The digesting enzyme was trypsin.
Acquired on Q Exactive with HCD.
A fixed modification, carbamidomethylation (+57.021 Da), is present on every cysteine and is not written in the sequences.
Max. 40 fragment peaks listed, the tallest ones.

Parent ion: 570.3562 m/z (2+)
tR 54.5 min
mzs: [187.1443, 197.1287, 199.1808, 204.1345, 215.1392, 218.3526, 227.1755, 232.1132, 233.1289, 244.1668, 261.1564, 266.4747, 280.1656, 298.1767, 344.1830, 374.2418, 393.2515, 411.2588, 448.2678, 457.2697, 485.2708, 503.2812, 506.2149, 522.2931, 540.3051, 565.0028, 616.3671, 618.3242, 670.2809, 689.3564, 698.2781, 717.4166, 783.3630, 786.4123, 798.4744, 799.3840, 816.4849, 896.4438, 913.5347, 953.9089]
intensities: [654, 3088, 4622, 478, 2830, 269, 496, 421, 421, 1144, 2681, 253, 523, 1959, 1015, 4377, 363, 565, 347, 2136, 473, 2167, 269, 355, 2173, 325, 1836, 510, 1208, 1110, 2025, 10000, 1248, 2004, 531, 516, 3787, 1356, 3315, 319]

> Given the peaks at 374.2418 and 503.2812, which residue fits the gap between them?
Taking the difference yields 129.0394, in agreement with glutamate (E), residue mass 129.0426.

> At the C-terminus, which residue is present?
K, lysine.

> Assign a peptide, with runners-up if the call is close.
IIPVTLELGGK - 0.99

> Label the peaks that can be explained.
y2+	204.1345
y3+	261.1564
y4+	374.2418
y5+	503.2812
y6+	616.3671
y7+	717.4166
y8+	816.4849
y9+	913.5347
y9++	457.2697
b2+	227.1755
y5-H2O+	485.2708
y8-H2O+	798.4744
y9-H2O++	448.2678
a2+	199.1808
int TL-CO	187.1443
int PV	197.1287
int TL	215.1392
int PVT-H2O	280.1656
int PVT	298.1767
int TLE	344.1830
int IPVT	411.2588
int PVTLE	540.3051

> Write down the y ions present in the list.
y2, y3, y4, y5, y6, y7, y8 and y9.